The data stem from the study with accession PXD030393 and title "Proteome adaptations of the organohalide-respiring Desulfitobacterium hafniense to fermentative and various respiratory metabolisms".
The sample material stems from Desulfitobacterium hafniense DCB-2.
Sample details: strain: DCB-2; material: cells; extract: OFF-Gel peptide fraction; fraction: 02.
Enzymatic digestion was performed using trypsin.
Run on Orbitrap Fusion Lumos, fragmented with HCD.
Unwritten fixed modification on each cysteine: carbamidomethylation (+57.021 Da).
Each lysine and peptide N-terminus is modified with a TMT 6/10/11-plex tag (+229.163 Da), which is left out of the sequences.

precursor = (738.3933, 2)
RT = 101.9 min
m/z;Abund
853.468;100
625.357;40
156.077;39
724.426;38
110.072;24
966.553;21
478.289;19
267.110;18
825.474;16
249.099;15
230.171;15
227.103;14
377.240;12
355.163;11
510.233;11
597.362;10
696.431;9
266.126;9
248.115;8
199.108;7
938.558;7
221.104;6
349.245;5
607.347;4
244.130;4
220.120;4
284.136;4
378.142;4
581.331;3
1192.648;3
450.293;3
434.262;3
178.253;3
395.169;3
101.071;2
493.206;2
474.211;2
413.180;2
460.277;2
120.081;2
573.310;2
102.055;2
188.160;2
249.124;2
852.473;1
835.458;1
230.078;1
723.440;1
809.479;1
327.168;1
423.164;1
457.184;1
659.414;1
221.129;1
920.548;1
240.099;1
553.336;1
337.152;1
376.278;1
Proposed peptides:
1. FTFVEIPEQH (confidence 99%)
Chemical formula: C67[13C]4H103N14[15N]O19 | Intensity explained: 87% | Backbone bonds with an ion: 9 of 9 | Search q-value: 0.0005 | Species: Desulfitobacterium hafniense | Residues the ladder does not order: none
Assigned peaks: [(101.071, "immonium Q"), (102.055, "immonium E"), (110.072, "immonium H"), (120.081, "immonium F"), (156.077, "y1"), (199.108, "internal-PE-CO"), (221.129, "internal-TF-CO"), (227.103, "internal-PE"), (230.171, "whole tag"), (249.124, "internal-TF"), (266.126, "y2-H2O"), (267.110, "y2-NH3"), (284.136, "y2"), (337.152, "internal-PEQ-H2O"), (349.245, "a1"), (355.163, "internal-PEQ"), (377.240, "b1"), (395.169, "y3-H2O"), (413.180, "y3"), (450.293, "a2"), (460.277, "b2-H2O"), (478.289, "b2"), (493.206, "y4-NH3"), (510.233, "y4"), (597.362, "a3"), (607.347, "b3-H2O"), (625.357, "b3"), (696.431, "a4"), (724.426, "b4"), (825.474, "a5"), (835.458, "b5-H2O"), (853.468, "b5"), (938.558, "a6"), (966.553, "b6"), (1192.648, "b8")]